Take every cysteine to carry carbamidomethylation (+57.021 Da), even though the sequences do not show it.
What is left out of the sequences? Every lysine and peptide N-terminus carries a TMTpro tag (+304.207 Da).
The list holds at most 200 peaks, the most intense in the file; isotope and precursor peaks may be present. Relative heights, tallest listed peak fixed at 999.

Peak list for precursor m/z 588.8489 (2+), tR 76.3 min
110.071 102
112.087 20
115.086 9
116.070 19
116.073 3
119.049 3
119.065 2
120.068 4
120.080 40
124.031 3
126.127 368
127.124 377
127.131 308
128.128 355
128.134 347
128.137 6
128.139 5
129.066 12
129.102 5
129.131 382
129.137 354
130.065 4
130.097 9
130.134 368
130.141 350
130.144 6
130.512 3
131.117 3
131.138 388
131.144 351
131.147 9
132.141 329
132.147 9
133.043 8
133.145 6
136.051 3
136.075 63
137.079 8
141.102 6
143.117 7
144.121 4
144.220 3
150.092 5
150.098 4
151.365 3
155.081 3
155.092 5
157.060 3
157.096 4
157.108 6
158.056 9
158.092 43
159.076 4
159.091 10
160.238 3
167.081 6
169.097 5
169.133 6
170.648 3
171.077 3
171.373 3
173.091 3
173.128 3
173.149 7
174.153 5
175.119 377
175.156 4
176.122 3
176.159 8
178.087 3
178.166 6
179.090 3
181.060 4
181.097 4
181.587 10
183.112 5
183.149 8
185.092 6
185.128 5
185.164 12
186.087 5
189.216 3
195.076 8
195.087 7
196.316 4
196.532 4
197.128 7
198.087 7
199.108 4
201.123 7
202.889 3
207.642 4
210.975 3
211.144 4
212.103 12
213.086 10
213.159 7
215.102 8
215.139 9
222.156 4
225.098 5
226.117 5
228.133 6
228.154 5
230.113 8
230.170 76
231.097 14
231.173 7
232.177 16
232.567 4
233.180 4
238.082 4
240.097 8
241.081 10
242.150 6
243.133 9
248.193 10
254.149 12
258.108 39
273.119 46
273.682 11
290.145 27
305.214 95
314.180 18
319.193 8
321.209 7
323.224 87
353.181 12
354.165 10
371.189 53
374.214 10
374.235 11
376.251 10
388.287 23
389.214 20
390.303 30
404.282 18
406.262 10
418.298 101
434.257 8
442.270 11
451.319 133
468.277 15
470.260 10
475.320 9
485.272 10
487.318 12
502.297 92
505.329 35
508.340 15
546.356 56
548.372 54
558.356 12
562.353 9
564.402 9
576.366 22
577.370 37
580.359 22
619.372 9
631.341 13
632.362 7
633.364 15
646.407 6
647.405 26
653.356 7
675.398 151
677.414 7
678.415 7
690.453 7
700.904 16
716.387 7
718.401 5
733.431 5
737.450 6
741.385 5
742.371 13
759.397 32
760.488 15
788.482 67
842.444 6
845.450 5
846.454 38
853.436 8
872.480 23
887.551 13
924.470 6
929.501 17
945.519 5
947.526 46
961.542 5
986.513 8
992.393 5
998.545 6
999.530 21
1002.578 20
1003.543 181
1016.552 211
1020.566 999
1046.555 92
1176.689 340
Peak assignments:
112.087: Imm-R-NH3
126.127: tag reporter
127.124: tag reporter
127.131: tag reporter
128.128: tag reporter
128.134: tag reporter
128.137: tag reporter
128.139: tag reporter
129.131: tag reporter
129.137: tag reporter
130.134: tag reporter
130.141: tag reporter
130.144: tag reporter
131.138: tag reporter
131.144: tag reporter
131.147: tag reporter
132.141: tag reporter
132.147: tag reporter
133.145: tag reporter
157.108: y1-H2O
158.092: y1-NH3
175.119: y1
176.122: y1 13C
273.119: y2-NH3
290.145: y2
305.214: intact tag
353.181: int QEL-H2O
371.189: int QEL
389.214: y3
390.303: a1
418.298: b1
470.260: int QELV
485.272: y4-NH3
502.297: y4
546.356: b2
631.341: y5
647.405: a3
675.398: b3
741.385: y6-H2O
742.371: y6-NH3
759.397: y6
760.488: a4
788.482: b4
887.551: b5
1002.578: b6
1176.689: p
Candidate: LQELVDR
ID confidence: firm, 99%
Lower-ranked matches: none
Calculated monoisotopic mass: 1175.6835 Da
Matched intensity: 65%
Bond coverage: 6 of 6
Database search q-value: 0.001
Measured neutral mass: 1175.683 Da

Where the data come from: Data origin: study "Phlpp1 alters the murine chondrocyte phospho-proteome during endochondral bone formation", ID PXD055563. The sample material stems from Mus musculus. Conditions of this sample: material: chondrocytes; extract: total protein (unenriched); fraction: 12. Proteins were digested with trypsin. The spectra were recorded on Orbitrap Fusion Lumos.